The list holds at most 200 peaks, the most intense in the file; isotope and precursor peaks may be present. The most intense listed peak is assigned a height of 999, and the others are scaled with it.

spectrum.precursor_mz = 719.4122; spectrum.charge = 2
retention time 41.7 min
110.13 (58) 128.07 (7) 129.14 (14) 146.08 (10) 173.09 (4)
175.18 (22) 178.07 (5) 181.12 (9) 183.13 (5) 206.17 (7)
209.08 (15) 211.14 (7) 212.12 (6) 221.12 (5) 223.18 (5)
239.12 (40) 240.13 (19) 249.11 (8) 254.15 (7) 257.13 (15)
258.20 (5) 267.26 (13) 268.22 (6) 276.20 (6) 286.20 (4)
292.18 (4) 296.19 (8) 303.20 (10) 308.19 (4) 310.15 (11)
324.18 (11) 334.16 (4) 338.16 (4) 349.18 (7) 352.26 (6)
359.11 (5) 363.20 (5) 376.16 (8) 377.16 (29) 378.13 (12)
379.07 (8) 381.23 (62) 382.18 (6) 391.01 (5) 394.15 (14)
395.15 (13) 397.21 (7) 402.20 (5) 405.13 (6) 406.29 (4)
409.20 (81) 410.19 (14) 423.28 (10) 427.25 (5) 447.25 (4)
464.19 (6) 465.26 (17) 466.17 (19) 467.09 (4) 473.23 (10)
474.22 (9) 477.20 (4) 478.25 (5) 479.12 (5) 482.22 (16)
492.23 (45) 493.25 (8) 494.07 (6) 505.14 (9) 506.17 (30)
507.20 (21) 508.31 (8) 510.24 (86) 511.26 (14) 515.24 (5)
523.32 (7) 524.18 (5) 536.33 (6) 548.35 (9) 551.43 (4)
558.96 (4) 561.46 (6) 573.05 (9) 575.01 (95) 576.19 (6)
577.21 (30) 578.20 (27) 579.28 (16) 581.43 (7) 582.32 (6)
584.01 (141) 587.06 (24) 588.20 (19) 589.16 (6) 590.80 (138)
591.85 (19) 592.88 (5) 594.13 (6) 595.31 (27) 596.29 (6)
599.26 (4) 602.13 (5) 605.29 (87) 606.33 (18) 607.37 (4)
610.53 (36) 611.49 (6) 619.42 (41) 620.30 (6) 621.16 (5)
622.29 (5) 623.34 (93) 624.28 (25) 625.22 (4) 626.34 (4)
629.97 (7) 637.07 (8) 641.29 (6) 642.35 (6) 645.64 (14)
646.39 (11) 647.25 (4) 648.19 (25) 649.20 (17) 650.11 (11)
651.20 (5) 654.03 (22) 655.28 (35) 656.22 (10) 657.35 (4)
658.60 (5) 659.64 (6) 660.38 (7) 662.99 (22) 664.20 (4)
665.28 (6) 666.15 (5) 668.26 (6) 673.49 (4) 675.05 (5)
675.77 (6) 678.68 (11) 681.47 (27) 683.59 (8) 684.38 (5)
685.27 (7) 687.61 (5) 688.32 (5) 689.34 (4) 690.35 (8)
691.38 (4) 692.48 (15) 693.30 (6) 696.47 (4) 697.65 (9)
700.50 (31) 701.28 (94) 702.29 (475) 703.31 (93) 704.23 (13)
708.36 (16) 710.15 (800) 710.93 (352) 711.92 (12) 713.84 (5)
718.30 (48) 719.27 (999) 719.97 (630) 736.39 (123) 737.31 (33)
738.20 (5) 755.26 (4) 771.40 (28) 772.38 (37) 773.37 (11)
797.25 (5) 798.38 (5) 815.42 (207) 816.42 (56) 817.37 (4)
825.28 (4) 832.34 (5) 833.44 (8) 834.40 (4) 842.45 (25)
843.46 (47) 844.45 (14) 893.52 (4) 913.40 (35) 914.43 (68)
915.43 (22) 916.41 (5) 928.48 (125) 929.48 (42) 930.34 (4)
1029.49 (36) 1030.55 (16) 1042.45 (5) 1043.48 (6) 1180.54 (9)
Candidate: LSAHTILPGSK(+57.02)TR [favoured]
What each peak is: 710.15 precursor-H2O 2+; 702.29 y6; 815.42 y7; 584.01 y10 2+; 928.48 y8; 736.39 b7; 575.01 y10-H2O 2+; 703.31 y6 iso1; 623.34 b6; 605.29 y5; 510.24 b5; 409.20 b4; 381.23 a4; 110.13 imm(H); 816.42 y7 iso1; 492.23 b5-H2O; 929.48 y8 iso1; 619.42 y11 2+; 1029.49 y9; 737.31 b7 iso1; 595.31 a6; 624.28 b6 iso1; 662.99 y12 2+; 175.18 y1; 606.33 y5 iso1; 708.36 a7; 482.22 a5; 1030.55 y9 iso1; 511.26 b5 iso1; 410.19 b4 iso1; 493.25 b5-H2O iso1

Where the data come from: Proteolysis was carried out with trypsin. Peptide fragmentation: HCD. Fragment tolerance: 0.5 m/z.